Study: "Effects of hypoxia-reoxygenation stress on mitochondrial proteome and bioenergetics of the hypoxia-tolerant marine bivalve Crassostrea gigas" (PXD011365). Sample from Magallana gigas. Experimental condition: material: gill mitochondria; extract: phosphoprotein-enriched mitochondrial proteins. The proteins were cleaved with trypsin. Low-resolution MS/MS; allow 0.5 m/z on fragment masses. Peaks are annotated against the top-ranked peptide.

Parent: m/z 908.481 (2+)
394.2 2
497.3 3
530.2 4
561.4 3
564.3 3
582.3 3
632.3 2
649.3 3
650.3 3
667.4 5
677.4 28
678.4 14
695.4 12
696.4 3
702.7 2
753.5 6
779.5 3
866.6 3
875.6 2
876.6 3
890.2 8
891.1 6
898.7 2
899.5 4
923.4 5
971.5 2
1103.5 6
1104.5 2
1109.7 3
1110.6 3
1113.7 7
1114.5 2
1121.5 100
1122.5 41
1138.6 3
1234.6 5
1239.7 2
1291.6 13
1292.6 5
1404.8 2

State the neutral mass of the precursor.
The expression (m/z − 1.00728) × 2 evaluates to 1814.947 Da.

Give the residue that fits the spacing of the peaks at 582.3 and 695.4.
Gap of 113.1 observed, consistent with residue mass 113.1 for leucine or isoleucine (L/I).

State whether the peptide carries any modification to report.
No reportable modification.

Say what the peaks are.
  1121.5 y11
  1122.5 y11 13C
  677.4 b6-H2O
  678.4 y6
  1291.6 y13
  695.4 b6
  1103.5 y11-H2O
  753.5 y15^2
  667.4 a6
  1234.6 y12
  1292.6 y13 13C
  923.4 y9
  899.5 precursor-H2O^2
  497.3 a4
  696.4 b6 13C
  779.5 y7
  1110.6 a11
  866.6 y8
  582.3 b5
  561.4 y11^2
  1138.6 b11
  875.6 b8-H2O
  1404.8 y14

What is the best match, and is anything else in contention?
1) YFTLGLPTGSTPLGTYK, probability 0.99

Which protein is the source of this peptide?
Glucosamine-6-phosphate isomerase (A0A8W8KM92), residues 40 to 56; number of other genes with the same peptide: 1.

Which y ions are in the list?
y6, y7, y8, y9, y11, y12, y13, y14 and y15.

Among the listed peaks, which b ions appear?
b5, b6 and b11.